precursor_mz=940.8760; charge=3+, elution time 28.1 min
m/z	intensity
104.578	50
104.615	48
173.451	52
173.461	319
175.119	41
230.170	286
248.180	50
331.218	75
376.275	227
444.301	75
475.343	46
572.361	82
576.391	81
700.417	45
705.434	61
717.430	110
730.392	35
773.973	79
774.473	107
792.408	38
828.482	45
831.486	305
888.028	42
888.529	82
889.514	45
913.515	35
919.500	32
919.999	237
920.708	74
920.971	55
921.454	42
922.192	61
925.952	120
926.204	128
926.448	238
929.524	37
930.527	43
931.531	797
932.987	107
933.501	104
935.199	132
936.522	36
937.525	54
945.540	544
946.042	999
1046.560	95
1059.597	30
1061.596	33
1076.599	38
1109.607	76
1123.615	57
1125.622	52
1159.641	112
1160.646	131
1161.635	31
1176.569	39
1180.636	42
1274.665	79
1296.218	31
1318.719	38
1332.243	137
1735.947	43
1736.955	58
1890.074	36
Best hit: (tmt)-TLQQQTFK(tmt)IDIDPEETVK(tmt)
Match confidence: 0.99
PTMs: a TMT 6/10/11-plex tag on the N-terminus, a TMT 6/10/11-plex tag on K8 and a TMT 6/10/11-plex tag on K18
Formula: C118[13C]12H213N26[15N]3O39
Precursor error: +6.1 ppm
From protein: UV excision repair protein RAD23 homolog B (RAD23B, P54727)
Residues: 7-24
Observed mass: 2819.606 Da
Order taken from the database: P13-E14
Fragment annotation: 230.170 = tag ion; 331.218 = b1; 376.275 = y1; 444.301 = b2; 475.343 = y2; 572.361 = b3; 576.391 = y3; 700.417 = b4; 705.434 = y4; 717.430 = b8 2+; 773.973 = b9 2+; 774.473 = b9 2+ iso1; 828.482 = b5; 831.486 = b10 2+; 888.028 = b11 2+; 888.529 = b11 2+ iso1; 913.515 = y6-H2O; 929.524 = b6; 930.527 = b6 iso1; 931.531 = y6; 935.199 = p-NH3 3+; 945.540 = b12 2+; 946.042 = b12 2+ iso1; 1046.560 = y7; 1076.599 = b7; 1159.641 = y8; 1160.646 = y8 iso1; 1180.636 = y16-NH3 2+; 1274.665 = y9; 1890.074 = b12

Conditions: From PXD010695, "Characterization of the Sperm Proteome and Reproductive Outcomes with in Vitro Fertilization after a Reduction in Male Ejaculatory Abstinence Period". Organism(s): Homo sapiens. The sample: material: sperm from semen; clinical group: normal. Digestion protease: trypsin. Instrument = Orbitrap Fusion; fragmentation = HCD.